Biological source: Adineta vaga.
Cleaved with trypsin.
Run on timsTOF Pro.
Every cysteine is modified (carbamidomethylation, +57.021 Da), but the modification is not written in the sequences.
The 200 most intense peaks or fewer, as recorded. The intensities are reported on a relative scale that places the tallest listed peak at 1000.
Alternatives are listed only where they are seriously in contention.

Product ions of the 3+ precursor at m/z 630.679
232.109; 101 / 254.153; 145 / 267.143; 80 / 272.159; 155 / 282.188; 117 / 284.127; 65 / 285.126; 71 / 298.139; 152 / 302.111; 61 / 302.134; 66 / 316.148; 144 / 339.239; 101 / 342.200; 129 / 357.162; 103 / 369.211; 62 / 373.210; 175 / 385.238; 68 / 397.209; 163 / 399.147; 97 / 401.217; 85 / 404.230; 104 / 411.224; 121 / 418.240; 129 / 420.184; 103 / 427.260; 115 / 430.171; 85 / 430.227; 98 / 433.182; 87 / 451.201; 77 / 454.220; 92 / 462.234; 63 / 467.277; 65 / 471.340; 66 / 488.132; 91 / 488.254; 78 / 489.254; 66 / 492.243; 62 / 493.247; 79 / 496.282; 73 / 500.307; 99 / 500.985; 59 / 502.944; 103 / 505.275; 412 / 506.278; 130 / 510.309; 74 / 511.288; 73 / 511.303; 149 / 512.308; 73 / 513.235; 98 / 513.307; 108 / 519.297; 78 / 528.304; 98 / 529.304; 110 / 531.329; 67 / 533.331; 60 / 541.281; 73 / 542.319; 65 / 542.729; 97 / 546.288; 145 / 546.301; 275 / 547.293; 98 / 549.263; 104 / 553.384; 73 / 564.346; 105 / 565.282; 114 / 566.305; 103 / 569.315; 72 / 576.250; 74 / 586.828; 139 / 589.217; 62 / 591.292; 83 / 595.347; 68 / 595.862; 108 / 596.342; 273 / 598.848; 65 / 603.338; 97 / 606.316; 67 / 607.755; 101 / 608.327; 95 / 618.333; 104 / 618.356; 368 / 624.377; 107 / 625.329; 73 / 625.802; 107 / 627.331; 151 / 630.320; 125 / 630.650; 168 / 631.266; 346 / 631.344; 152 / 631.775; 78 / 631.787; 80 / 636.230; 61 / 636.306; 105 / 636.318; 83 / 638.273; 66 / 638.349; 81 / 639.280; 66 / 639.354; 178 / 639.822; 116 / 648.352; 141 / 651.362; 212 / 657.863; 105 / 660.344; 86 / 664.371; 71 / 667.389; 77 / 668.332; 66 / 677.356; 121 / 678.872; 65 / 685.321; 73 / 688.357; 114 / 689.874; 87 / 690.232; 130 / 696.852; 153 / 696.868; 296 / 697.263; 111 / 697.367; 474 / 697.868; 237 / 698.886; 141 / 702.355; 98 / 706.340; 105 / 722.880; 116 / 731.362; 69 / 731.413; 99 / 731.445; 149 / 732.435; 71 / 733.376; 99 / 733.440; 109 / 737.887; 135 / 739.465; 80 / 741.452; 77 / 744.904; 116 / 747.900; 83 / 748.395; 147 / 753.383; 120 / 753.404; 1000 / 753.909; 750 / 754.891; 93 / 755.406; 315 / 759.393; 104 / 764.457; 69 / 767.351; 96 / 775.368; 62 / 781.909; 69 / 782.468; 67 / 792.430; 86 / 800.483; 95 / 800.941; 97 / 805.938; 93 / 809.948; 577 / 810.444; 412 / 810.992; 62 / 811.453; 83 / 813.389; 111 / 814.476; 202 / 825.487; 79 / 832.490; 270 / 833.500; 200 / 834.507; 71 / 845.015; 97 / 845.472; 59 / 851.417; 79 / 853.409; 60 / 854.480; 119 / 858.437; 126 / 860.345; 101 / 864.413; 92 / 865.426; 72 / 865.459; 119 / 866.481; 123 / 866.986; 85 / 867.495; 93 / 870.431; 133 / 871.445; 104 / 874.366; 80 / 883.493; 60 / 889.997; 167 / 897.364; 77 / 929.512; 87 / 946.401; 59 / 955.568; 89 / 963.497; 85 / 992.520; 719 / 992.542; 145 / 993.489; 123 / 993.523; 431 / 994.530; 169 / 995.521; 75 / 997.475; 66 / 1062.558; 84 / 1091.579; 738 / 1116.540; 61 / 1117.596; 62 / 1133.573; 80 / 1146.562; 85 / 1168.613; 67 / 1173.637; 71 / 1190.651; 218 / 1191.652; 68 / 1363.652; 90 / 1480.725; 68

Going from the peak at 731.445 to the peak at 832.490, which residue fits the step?
Gap 101.045: threonine (T), residue mass 101.048.

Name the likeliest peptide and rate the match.
GTLLIDSVVCTLLSDRK, probability 90%

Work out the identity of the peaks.
418.24 -> y3 | 505.28 -> y4 | 618.36 -> y5 | 731.45 -> y6 | 832.49 -> y7 | 992.52 -> y8 | 1091.58 -> y9 | 546.30 -> y9++ | 1190.65 -> y10 | 639.35 -> y11++ | 696.87 -> y12++ | 753.40 -> y13++ | 809.95 -> y14++ | 866.48 -> y15++ | 272.16 -> b3 | 385.24 -> b4 | 401.22 -> y3-NH3 | 488.25 -> y4-NH3 | 814.48 -> y7-H2O | 1173.64 -> y10-NH3 | 586.83 -> y10-H2O++ | 688.36 -> y12-NH3++ | 744.90 -> y13-NH3++ | 800.94 -> y14-H2O++ | 254.15 -> b3-H2O | 595.35 -> b6-H2O | 284.13 -> internal DSV-H2O | 298.14 -> internal IDS-H2O | 302.13 -> internal DSV | 316.15 -> internal IDS | 342.20 -> internal LID | 506.28 -> y4 13C | 697.37 -> y12++ 13C | 697.87 -> y12++ 13C2 | 753.91 -> y13++ 13C | 810.44 -> y14++ 13C | 833.50 -> y7 13C | 834.51 -> y7 13C2 | 866.99 -> y15++ 13C | 867.50 -> y15++ 13C2 | 993.52 -> y8 13C | 994.53 -> y8 13C2 | 1191.65 -> y10 13C

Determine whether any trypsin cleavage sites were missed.
The sequence shows 1: after R16.

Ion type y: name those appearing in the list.
y3, y4, y5, y6, y7, y8, y9, y10, y11, y12, y13, y14 and y15.